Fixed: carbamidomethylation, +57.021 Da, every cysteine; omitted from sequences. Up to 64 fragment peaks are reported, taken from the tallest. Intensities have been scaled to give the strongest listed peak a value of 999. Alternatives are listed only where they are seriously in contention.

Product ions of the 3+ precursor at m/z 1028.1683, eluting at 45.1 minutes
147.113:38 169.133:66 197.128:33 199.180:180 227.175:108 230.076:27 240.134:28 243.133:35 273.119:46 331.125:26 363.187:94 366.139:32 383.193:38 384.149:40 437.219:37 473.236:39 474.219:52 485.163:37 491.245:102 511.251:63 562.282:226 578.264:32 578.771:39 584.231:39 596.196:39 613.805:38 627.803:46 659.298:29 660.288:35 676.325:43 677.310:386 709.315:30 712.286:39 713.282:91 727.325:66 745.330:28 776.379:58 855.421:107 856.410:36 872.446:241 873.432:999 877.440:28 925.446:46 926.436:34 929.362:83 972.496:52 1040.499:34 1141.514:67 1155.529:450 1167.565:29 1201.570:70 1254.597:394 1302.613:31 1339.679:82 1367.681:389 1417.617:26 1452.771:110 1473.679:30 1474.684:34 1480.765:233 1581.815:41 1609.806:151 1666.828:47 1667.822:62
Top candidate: IITDYRDYDVLIEGNTDNVPVN(+0.98)AQSEK
Est. probability: 95%
Mods: deamidation on N22; Molecular formula: C133H208N34O50; Error: +1.7 ppm; Share of listed intensity explained: 82%; Backbone bonds with an ion: 19 of 26; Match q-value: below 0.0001; Order not shown by the fragments: T3-D7, D17-N18, S25-E26
Matched peaks: 147.11 is y1, 169.13 is internal VP-CO, 197.13 is internal VP, 199.18 is a2, 227.18 is b2, 230.08 is internal DN, 243.13 is internal IE, 273.12 is internal GNT, 331.13 is internal NTD, 363.19 is y3, 383.19 is internal PVN(+0.98)A, 437.22 is y8 2+, 473.24 is y4-H2O, 474.22 is y4-NH3, 491.25 is y4, 511.25 is internal PVN(+0.98)AQ, 562.28 is y5, 578.26 is b9 2+, 627.80 is b10 2+, 659.30 is y6-H2O, 660.29 is y6-NH3, 677.31 is y6, 776.38 is y7, 855.42 is y8-H2O, 856.41 is y8-NH3, 873.43 is y8, 877.44 is b7, 972.50 is y9, 1040.50 is b8, 1155.53 is b9, 1201.57 is y11, 1254.60 is b10, 1302.61 is y12, 1339.68 is a11, 1367.68 is b11, 1452.77 is a12, 1473.68 is y14, 1474.68 is y14 isotope, 1480.77 is b12, 1581.82 is a13, 1609.81 is b13, 1666.83 is b14, 1667.82 is b14 isotope

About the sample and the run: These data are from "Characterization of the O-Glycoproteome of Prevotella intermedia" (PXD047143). The sample was sourced from Prevotella intermedia ATCC 25611 = DSM 20706. Cells lysed and fractionated; SDS-PAGE into 12 gel segments, in-gel trypsin digestion; Dionex UHPLC with Orbitrap Fusion Lumos, FAIMS, HCD/CID/ETD/EThcD. Sample conditions: strain: ATCC 25611. Enzyme used for proteolysis: trypsin. Acquisition was done on Orbitrap Fusion Lumos.